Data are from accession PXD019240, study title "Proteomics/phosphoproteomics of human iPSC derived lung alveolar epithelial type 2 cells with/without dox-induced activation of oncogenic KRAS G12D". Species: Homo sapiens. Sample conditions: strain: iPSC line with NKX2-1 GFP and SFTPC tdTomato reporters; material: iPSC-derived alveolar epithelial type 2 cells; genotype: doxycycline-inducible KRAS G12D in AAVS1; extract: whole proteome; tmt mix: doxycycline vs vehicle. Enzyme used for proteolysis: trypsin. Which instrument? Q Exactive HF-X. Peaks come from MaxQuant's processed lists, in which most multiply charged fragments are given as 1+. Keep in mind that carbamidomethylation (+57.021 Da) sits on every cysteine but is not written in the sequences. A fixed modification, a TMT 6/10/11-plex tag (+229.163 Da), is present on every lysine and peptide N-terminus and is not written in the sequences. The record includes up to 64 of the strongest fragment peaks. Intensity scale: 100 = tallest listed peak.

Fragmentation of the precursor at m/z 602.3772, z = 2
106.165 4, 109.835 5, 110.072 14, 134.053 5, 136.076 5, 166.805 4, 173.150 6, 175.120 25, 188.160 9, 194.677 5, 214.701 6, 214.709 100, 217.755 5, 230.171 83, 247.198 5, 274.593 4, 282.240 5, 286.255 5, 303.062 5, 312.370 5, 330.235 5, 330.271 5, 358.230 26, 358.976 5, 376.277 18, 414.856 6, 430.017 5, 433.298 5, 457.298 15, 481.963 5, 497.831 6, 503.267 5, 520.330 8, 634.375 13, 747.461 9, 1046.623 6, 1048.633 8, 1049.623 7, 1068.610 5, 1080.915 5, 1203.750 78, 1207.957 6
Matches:
1. QVINSGK (99%)
Monoisotopic mass: 1202.7389 Da | Mass error: +0.8 ppm | Bond coverage: 6 of 6 | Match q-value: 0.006 | Observed mass: 1202.740 Da
What each peak is:
230.17 → intact tag
330.24 → a1
358.23 → b1
376.28 → y1
433.30 → y2
457.30 → b2
520.33 → y3
634.38 → y4
747.46 → y5
1203.75 → precursor